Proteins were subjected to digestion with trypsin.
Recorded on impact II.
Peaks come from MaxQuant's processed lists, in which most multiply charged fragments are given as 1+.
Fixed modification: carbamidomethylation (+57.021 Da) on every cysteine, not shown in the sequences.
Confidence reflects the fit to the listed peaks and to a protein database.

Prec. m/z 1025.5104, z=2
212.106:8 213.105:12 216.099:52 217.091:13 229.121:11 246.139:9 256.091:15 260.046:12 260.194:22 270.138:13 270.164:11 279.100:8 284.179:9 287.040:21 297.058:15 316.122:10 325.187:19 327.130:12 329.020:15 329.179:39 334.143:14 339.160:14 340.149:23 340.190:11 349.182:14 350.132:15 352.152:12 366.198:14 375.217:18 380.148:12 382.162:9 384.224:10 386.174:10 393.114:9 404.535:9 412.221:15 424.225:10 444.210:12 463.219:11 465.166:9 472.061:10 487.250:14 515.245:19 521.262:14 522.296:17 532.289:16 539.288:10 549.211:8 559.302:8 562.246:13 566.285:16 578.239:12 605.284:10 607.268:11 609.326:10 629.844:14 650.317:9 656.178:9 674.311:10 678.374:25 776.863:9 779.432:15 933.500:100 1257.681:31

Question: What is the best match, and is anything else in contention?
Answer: SQLDAYDPNLPGTGVFDLK 99%

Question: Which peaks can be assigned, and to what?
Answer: b2 at 216.099 | y2 at 260.194 | internal PNL at 325.187 | internal DPN at 327.130 | b3 at 329.179 | internal DAY at 350.132 | y3 at 375.217 | internal PGTGV at 412.221 | b4 at 444.210 | internal LDAY at 463.219 | a5 at 487.250 | b5 at 515.245 | y4 at 522.296 | y6 at 678.374 | y7 at 779.432 | y9 at 933.500 | y12 at 1257.681

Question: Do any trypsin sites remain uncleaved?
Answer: None were missed.

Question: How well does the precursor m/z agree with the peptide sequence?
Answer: The mass error is +0.4 ppm, as the calculated m/z is 1025.5100.

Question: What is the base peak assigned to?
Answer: m/z 933.500 is identified as y9, representing the last 9 residues (PGTGVFDLK), charge 1+.